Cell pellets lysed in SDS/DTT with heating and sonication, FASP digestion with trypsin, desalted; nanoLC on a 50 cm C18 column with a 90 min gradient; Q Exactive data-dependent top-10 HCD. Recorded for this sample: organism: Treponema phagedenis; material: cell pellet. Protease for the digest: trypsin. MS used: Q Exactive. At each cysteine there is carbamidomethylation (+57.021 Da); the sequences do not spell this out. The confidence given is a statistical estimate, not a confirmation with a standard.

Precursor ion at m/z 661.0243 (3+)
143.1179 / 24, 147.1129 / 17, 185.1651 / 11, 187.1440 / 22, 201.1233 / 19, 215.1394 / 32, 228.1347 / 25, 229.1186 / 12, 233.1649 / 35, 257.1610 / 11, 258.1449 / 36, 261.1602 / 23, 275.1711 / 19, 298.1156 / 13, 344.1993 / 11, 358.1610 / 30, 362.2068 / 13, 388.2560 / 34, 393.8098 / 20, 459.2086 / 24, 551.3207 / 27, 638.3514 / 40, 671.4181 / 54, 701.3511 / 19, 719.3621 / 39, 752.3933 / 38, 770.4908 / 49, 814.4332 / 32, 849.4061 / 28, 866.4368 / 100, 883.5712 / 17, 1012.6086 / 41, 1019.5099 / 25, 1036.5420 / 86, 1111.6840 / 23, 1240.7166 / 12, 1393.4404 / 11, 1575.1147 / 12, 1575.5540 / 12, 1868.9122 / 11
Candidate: LFTLEDILGINNSYLQK
How sure: 99%
PTMs: none
Monoisotopic mass: 1980.0568 Da
Protein: Flagellar motor switch protein FliG (FUT82_13045, A0A0B7GRG0)
Protein positions: 252-268
Measured neutral mass: 1980.051 Da
Fragment annotation: {"y1 +K": 147.1129, "y2 +Q": 275.1711, "y3 +L": 388.2560, "y4 +Y": 551.3207, "y5 +S": 638.3514, "y6 +N": 752.3933, "y7 +N": 866.4368, "y9 +GI": 1036.5420, "b2 +LF": 261.1602, "b3 +T": 362.2068, "b6 +LED": 719.3621, "y2-H2O": 257.1610, "y2-NH3": 258.1449, "y7-NH3": 849.4061, "y9-NH3": 1019.5099, "b3-H2O": 344.1993, "b6-H2O": 701.3511, "b7-H2O": 814.4332, "a2": 233.1649, "TL-CO internal": 187.1440, "DI-CO internal": 201.1233, "TL internal": 215.1394, "IN internal": 228.1347, "DI internal": 229.1186, "LED internal": 358.1610, "TLED internal": 459.2086}